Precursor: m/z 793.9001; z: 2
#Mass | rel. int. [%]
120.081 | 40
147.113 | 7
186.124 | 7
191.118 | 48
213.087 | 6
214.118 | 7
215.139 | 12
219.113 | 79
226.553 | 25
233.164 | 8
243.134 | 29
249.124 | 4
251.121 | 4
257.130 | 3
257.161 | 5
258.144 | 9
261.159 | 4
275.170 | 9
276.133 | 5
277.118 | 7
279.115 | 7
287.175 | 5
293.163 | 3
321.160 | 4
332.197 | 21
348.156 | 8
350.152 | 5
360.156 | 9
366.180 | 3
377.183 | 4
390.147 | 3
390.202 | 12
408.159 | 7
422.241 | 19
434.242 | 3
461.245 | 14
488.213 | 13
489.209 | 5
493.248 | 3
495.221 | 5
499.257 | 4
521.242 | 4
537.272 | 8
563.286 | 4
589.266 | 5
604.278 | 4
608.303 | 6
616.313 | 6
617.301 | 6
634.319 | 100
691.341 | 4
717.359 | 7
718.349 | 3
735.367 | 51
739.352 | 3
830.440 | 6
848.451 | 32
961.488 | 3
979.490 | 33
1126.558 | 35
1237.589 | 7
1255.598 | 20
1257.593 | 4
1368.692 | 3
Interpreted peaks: y1 147.11, y2 275.17, y3 422.24, y4 537.27, y5 634.32, y6 735.37, y7 848.45, y8 979.49, y9 1126.56, y10 1255.60, y11 1368.69, b2 219.11, b3 332.20, b4 461.25, b5 608.30, b6 739.35, y2-H2O 257.16, y2-NH3 258.14, y5-H2O 616.31, y5-NH3 617.30, y6-H2O 717.36, y6-NH3 718.35, y7-H2O 830.44, y8-H2O 961.49, y10-H2O 1237.59, a2 191.12, int. PD 213.09, int. LT 215.14, int. FI-CO 233.16, int. IE 243.13, int. EF-CO 249.12, int. FM-CO 251.12, int. FI 261.16, int. FQ 276.13, int. EF 277.12, int. FM 279.12, int. PDF 360.16, int. EFM-H2O 390.15, int. FIE 390.20, int. EFM 408.16, int. PDFQ 488.21, int. FMLT 493.25, int. IEFM 521.24, F immonium 120.08
Match: AFIEFMLTPDFQK (99%)
Calculated mass: 1585.7851 Da
Mass error: +0.4 ppm
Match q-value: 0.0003
Residues whose order the peaks leave open: A1-F2

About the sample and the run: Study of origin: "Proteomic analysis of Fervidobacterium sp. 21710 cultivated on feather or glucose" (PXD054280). Sample details: organism: Fervidobacterium sp; strain: DSM 21710; genome: CP126500. Proteins were proteolysed with trypsin. Note that the instrument was Orbitrap Exploris 480.